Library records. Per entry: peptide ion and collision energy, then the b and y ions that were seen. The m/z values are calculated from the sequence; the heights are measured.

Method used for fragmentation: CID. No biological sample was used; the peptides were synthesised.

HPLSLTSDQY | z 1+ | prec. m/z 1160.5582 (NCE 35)
(348.203 2) (b(3)) / (425.167 1) (y(3))
(435.235 2) (b(4)) / (512.199 9) (y(4))
(548.319 5) (b(5)) / (613.246 18) (y(5))
(649.367 6) (b(6)) / (726.330 8) (y(6))
(736.399 6) (b(7)) / (813.362 35) (y(7))
(851.426 44) (b(8)) / (926.447 72) (y(8))
(979.484 45) (b(9)) / (1023.499 100) (y(9))

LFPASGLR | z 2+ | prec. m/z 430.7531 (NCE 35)
(261.160 28) (b(2)) / (300.677 100) (y(6)(2+))
(503.294 1) (y(5)) / (600.346 70) (y(6))

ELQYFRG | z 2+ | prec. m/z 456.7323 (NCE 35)
(232.140 71) (y(2)) / (243.134 6) (b(2))
(335.669 23) (y(5)(2+)) / (371.193 7) (b(3))
(379.209 80) (y(3)) / (392.211 1) (y(6)(2+))
(419.216 7) (b(6)(2+)) / (534.256 2) (b(4))
(542.272 100) (y(4)) / (670.331 20) (y(5))

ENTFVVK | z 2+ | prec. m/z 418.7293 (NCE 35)
(147.113 40) (y(1)) / (244.093 16) (b(2))
(246.181 93) (y(2)) / (297.186 3) (y(5)(2+))
(345.250 100) (y(3)) / (354.208 4) (y(6)(2+))
(492.318 45) (y(4)) / (591.277 11) (b(5))
(593.366 22) (y(5)) / (690.346 14) (b(6))
(707.409 3) (y(6))

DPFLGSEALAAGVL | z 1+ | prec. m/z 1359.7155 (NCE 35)
(817.373 3) (b(8)) / (930.457 9) (b(9))
(1001.494 18) (b(10)) / (1072.531 37) (b(11))
(1129.552 24) (b(12)) / (1228.621 100) (b(13))

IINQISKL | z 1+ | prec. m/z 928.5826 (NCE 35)
(341.218 7) (b(3)) / (347.229 5) (y(3))
(460.313 9) (y(4)) / (469.277 100) (b(4))
(582.361 90) (b(5)) / (588.372 5) (y(5))
(669.393 29) (b(6)) / (702.414 50) (y(6))
(797.488 39) (b(7)) / (815.499 27) (y(7))

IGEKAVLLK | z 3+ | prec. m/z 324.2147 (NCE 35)
(147.113 2) (y(1)) / (171.113 2) (b(2))
(236.678 2) (y(4)(2+)) / (260.197 2) (y(2))
(300.155 3) (b(3)) / (336.244 2) (y(6)(2+))
(356.224 1) (b(7)(2+)) / (373.281 8) (y(3))
(400.766 3) (y(7)(2+)) / (428.250 2) (b(4))
(429.276 100) (y(8)(2+)) / (472.349 1) (y(4))
(598.356 1) (b(6))

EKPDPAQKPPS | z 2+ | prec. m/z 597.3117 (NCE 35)
(203.103 9) (y(2)) / (258.145 4) (b(2))
(300.155 24) (y(3)) / (362.703 8) (y(7)(2+))
(428.250 6) (y(4)) / (447.738 3) (b(8)(2+))
(470.225 37) (b(4)) / (532.790 14) (y(10)(2+))
(544.790 25) (b(10)(2+)) / (556.309 24) (y(5))
(567.277 6) (b(5)) / (638.314 3) (b(6))
(724.399 100) (y(7)) / (839.426 2) (y(8))
(894.468 20) (b(8)) / (936.479 60) (y(9))
(991.521 4) (b(9))

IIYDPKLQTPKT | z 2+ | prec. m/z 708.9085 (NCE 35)
(227.175 13) (b(2)) / (248.160 3) (y(2))
(345.213 15) (y(3)) / (390.239 5) (b(3))
(408.253 1) (y(7)(2+)) / (422.252 1) (b(7)(2+))
(446.261 7) (y(4)) / (456.779 46) (y(8)(2+))
(505.266 25) (b(4)) / (514.293 5) (y(9)(2+))
(536.805 5) (b(9)(2+)) / (574.320 7) (y(5))
(585.332 6) (b(10)(2+)) / (595.824 77) (y(10)(2+))
(602.318 2) (b(5)) / (649.379 30) (b(11)(2+))
(652.366 13) (y(11)(2+)) / (687.404 16) (y(6))
(730.413 1) (b(6)) / (815.499 5) (y(7))
(843.497 8) (b(7)) / (912.551 100) (y(8))
(971.556 14) (b(8)) / (1027.578 16) (y(9))
(1072.604 48) (b(9)) / (1169.656 3) (b(10))
(1190.642 40) (y(10))

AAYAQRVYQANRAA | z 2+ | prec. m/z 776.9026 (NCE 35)
(306.145 5) (b(3)) / (317.193 2) (y(3))
(377.182 4) (b(4)) / (397.201 2) (y(7)(2+))
(431.236 5) (y(4)) / (462.240 1) (b(8)(2+))
(502.273 11) (y(5)) / (505.241 2) (b(5))
(524.786 11) (y(9)(2+)) / (526.270 3) (b(9)(2+))
(561.788 2) (b(10)(2+)) / (588.815 2) (y(10)(2+))
(618.810 4) (b(11)(2+)) / (624.334 3) (y(11)(2+))
(630.332 14) (y(6)) / (661.342 17) (b(6))
(696.860 74) (b(12)(2+)) / (705.865 9) (y(12)(2+))
(732.379 25) (b(13)(2+)) / (741.384 100) (y(13)(2+))
(760.410 14) (b(7)) / (793.395 26) (y(7))
(892.464 32) (y(8)) / (923.473 21) (b(8))
(1051.532 22) (b(9)) / (1122.569 12) (b(10))
(1236.612 9) (b(11))

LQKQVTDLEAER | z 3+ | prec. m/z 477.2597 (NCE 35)
(175.119 5) (y(1)) / (242.150 24) (b(2))
(252.624 2) (y(4)(2+)) / (299.190 4) (b(5)(2+))
(304.162 9) (y(2)) / (309.166 15) (y(5)(2+))
(349.713 19) (b(6)(2+)) / (366.680 7) (y(6)(2+))
(370.245 4) (b(3)) / (375.199 69) (y(3))
(407.227 44) (b(7)(2+)) / (417.204 14) (y(7)(2+))
(463.769 36) (b(8)(2+)) / (498.303 7) (b(4))
(504.241 93) (y(4)) / (528.290 20) (b(9)(2+))
(530.767 4) (y(9)(2+)) / (563.809 4) (b(10)(2+))
(594.815 100) (y(10)(2+)) / (597.372 16) (b(5))
(617.325 37) (y(5)) / (628.330 4) (b(11)(2+))
(658.844 37) (y(11)(2+)) / (698.420 10) (b(6))
(732.352 42) (y(6)) / (813.446 11) (b(7))
(833.400 8) (y(7)) / (926.531 3) (b(8))
(1060.527 2) (y(9))

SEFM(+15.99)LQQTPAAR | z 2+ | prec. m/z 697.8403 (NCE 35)
(217.082 1) (b(2)) / (246.156 2) (y(2))
(317.193 2) (y(3)) / (364.150 5) (b(3))
(414.246 79) (y(4)) / (511.186 10) (b(4))
(515.294 41) (y(5)) / (516.269 100) (y(9)(2+))
(589.803 71) (y(10)(2+)) / (624.270 20) (b(5))
(643.352 35) (y(6)) / (654.324 5) (y(11)(2+))
(752.328 17) (b(6)) / (771.411 31) (y(7))
(880.387 23) (b(7)) / (884.495 19) (y(8))
(981.435 39) (b(8)) / (1031.530 7) (y(9))
(1149.525 3) (b(10)) / (1178.599 3) (y(10))
(1220.562 10) (b(11))

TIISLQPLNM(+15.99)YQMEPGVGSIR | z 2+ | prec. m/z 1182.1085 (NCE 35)
(375.235 1) (y(3)) / (415.255 1) (b(4))
(432.257 11) (y(4)) / (528.339 3) (b(5))
(531.325 2) (y(5)) / (588.346 1) (y(6))
(618.806 1) (y(11)(2+)) / (656.398 9) (b(6))
(685.399 100) (y(7)) / (692.323 1) (y(12)(2+))
(753.451 2) (b(7)) / (805.887 3) (y(14)(2+))
(814.442 27) (y(8)) / (854.413 15) (y(15)(2+))
(866.535 4) (b(8)) / (918.443 17) (y(16)(2+))
(945.482 17) (y(9)) / (974.985 3) (y(17)(2+))
(980.578 2) (b(9)) / (1018.501 14) (y(18)(2+))
(1073.541 12) (y(10)) / (1075.043 10) (y(19)(2+))
(1127.613 8) (b(10)) / (1131.585 2) (y(20)(2+))
(1236.604 11) (y(11)) / (1290.676 5) (b(11))
(1383.640 8) (y(12)) / (1418.735 7) (b(12))
(1497.682 15) (y(13)) / (1549.775 13) (b(13))
(1610.766 2) (y(14)) / (1678.818 37) (b(14))
(1707.819 87) (y(15)) / (1835.878 9) (y(16))
(1931.961 7) (b(17)) / (1988.982 2) (b(18))

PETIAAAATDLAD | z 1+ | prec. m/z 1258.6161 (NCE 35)
(441.234 3) (b(4)) / (512.271 8) (b(5))
(583.309 16) (b(6)) / (654.346 27) (b(7))
(676.315 4) (y(7)) / (725.383 29) (b(8))
(747.352 7) (y(8)) / (818.389 7) (y(9))
(826.430 15) (b(9)) / (931.473 2) (y(10))
(941.457 89) (b(10)) / (1032.521 2) (y(11))
(1054.542 89) (b(11)) / (1125.579 100) (b(12))